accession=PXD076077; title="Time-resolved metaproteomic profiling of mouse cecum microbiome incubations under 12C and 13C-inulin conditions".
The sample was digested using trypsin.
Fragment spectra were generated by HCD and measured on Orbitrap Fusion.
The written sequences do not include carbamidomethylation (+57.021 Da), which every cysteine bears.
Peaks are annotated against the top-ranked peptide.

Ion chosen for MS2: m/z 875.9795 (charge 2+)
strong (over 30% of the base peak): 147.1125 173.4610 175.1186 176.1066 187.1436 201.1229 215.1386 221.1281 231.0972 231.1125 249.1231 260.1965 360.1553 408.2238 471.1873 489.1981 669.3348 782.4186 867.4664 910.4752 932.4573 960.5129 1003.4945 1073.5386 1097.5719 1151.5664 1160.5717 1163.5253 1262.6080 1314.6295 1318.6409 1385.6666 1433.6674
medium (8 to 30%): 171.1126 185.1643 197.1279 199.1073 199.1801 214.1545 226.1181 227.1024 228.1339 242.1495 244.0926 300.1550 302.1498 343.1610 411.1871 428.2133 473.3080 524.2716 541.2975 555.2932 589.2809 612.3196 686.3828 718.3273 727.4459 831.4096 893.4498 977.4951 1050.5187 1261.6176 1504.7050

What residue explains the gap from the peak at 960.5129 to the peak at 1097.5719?
Subtraction gives 137.0590, which matches the residue mass of histidine (H) (137.0589).

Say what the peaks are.
147.1125 y1, 260.1965 y2, 473.3080 y5, 960.5129 y9, 1097.5719 y10, 242.1495 b2, 428.2133 b4, 541.2975 b5, 411.1871 b4-17, 524.2716 b5-17, 1261.6176 b11-17, 214.1545 a2, 867.4664 precursor-17^2, 300.1550 int LDA

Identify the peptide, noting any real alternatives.
QLDALLHPQFDAAALK
Confidence in the match: 99%

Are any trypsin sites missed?
Zero missed sites.

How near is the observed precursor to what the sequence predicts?
Taking 875.9780 as the calculated m/z, the error equals +1.8 ppm.

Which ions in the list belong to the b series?
b2, b4 and b5.

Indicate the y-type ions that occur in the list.
y1, y2, y5, y9 and y10.